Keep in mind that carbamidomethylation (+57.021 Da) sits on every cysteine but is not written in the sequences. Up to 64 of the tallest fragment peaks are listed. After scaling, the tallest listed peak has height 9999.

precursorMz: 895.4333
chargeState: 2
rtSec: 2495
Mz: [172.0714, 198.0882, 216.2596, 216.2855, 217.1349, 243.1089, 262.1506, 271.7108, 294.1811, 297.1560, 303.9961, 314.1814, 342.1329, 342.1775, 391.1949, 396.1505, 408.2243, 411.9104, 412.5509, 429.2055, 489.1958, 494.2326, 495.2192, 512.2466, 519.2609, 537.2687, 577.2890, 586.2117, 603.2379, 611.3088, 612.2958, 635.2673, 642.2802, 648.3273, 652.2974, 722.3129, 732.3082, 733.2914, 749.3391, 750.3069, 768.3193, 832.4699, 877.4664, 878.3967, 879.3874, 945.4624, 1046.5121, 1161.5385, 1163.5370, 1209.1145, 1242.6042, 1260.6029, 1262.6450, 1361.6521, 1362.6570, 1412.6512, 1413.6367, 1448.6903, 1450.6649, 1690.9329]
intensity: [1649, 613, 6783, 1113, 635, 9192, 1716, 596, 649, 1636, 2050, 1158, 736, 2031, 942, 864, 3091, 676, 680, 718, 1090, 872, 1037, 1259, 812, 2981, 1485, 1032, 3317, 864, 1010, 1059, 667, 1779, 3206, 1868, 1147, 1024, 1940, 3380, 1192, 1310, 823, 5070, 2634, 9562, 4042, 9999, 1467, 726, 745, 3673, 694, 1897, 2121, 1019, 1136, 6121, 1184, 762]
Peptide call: GNAVSTVDTPAEASVESR, confident
Calculated monoisotopic mass: 1788.8490 Da; Precursor mass error: +1.7 ppm; Explained intensity: 49%; Bond coverage: 12 of 17; Observed mass: 1788.852 Da
What each peak is: 172.0714: b(2), 243.1089: b(3), 262.1506: y(2), 314.1814: a(4), 342.1775: b(4), 391.1949: y(3), 429.2055: b(5), 512.2466: b(6)-H2O, 577.2890: y(5), 611.3088: b(7)-H2O, 612.2958: b(7)-NH3, 648.3273: y(6), 945.4624: y(9), 1046.5121: y(10), 1161.5385: y(11), 1242.6042: y(12)-H2O, 1260.6029: y(12), 1361.6521: y(13), 1362.6570: y(13) iso1, 1448.6903: y(14)

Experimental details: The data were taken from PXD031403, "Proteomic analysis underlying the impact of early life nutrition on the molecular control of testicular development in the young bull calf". The sample originates from Bos taurus. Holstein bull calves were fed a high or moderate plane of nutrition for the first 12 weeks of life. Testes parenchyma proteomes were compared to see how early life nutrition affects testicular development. Conditions of this sample: material: testes parenchyma. The digesting enzyme was trypsin. MS instrument: Q Exactive | fragmentation: HCD.